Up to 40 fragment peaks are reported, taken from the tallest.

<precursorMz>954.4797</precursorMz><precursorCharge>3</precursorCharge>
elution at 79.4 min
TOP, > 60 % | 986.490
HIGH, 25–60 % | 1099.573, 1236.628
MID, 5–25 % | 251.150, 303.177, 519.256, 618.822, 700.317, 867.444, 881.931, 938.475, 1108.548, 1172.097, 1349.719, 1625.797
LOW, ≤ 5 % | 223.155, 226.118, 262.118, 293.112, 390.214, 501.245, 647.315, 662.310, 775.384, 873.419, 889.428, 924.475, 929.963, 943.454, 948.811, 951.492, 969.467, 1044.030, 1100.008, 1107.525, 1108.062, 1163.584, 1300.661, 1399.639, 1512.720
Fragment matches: 303.18: y(2) +QR, 662.31: y(5) +TEE, 986.49: y(8) +PNL, 1099.57: y(9) +L, 1236.63: y(10) +H, 618.82: y(10)(2+), 1349.72: y(11) +L, 951.49: y(15)(2+), 1108.06: y(18)(2+) +QNA, 1172.10: y(19)(2+) +Q, 1300.66: y(21)(2+) +KE, 867.44: y(21)(3+), 262.12: b(2) +FN, 390.21: b(3) +K, 519.26: b(4) +E, 647.32: b(5) +Q, 1107.53: b(9), 1399.64: b(11) +YE, 700.32: b(11)(2+), 1512.72: b(12) +I, 1625.80: b(13) +L, 881.93: b(14)(2+) +H, 938.48: b(15)(2+) +L, 1044.03: b(17)(2+) +PN, 969.47: y(8)-17, 1163.58: y(19)-17(2+), 501.25: b(4)-18, 873.42: b(14)-17(2+), 929.96: b(15)-17(2+), 948.81: prec-17(3+), 223.16: int. LH-28, 251.15: int. LH, 293.11: int. YE
First choice: FNKEQQNAFYEILHLPNLTEEQR
ID confidence: high, 99%
Not ruled out: none in contention
PTMs: none; Chemical formula: C128H193N35O40; Mass error: +1.0 ppm; Order not fixed by the main ion series: F1-N2, Q6-A8, Y10-E11, P16-N17, T19-E21, Q22-R23

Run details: Source organism: Mus musculus. Conditions of this sample: strain: NRAS-mutated mouse melanoma cells; material: cultured melanoma cells; medium: HAM F-12 with 10% fetal bovine serum; extract: anti-ARAF immunoprecipitation, on-bead tryptic digest. Peptides were generated by digestion with trypsin. Instrument and fragmentation method: Q Exactive HF-X, HCD.